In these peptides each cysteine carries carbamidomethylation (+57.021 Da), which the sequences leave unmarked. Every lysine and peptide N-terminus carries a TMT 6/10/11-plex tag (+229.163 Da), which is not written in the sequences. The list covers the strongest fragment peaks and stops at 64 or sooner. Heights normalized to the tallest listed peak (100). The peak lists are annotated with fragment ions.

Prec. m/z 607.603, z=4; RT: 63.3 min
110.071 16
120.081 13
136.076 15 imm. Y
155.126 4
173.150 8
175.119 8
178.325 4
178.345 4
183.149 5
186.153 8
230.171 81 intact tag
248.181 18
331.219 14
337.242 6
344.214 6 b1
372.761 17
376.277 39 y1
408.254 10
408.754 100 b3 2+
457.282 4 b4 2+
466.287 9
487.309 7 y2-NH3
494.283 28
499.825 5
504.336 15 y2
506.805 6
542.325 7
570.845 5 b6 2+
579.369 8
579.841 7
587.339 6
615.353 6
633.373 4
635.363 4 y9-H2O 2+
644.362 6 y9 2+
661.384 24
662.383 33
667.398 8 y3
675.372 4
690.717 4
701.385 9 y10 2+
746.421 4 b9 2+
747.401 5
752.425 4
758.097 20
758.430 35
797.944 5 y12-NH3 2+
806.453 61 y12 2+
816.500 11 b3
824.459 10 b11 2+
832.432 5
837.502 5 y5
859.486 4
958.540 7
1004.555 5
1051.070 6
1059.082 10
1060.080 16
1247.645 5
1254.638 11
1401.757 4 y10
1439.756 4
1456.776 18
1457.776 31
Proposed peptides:
1. NKDPLNETVVGLYQK + a sodium ion in place of a proton (+21.982 Da) (site open) (probable, 90%)

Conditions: The specimen is from Homo sapiens. The sample: material: lower extremity artery. enzyme=trypsin. The measurements used TripleTOF 5600 as the mass spectrometer and HCD for fragmentation.